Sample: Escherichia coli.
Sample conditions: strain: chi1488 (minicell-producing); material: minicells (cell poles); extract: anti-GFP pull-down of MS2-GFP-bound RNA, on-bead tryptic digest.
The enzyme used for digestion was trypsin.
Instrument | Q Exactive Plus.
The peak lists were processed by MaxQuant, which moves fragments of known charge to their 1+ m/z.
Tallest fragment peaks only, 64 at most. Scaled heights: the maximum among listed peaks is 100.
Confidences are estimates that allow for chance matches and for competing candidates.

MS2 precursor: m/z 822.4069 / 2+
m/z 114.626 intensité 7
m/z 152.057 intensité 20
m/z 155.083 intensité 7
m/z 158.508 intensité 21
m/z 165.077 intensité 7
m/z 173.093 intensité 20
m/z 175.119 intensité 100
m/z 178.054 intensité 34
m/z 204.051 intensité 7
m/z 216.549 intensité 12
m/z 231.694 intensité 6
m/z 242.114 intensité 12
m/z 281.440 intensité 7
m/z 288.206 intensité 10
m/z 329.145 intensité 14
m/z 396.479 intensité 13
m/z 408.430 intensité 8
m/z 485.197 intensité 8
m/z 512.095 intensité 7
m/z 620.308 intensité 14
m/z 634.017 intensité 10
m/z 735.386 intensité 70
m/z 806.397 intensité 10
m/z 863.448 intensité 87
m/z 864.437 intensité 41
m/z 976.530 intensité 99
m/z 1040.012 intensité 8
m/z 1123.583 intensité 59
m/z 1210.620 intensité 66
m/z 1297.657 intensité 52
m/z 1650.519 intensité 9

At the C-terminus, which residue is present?
Arginine, R.

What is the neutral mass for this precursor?
That works out to 1642.799 Da: (m/z − 1.00728) × 2.

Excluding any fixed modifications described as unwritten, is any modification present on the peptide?
The answer is yes: carbamidomethylation on C10.

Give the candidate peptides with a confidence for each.
ATSSSSFLQC(cam)SSIIR
Estimated probability: 0.99

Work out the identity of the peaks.
ion	m/z
y1	175.119
y2	288.206
y6	735.386
y7	863.448
y8	976.530
y9	1123.583
y10	1210.620
y11	1297.657
b2	173.093
b2-H2O	155.083
b3-H2O	242.114
b4-H2O	329.145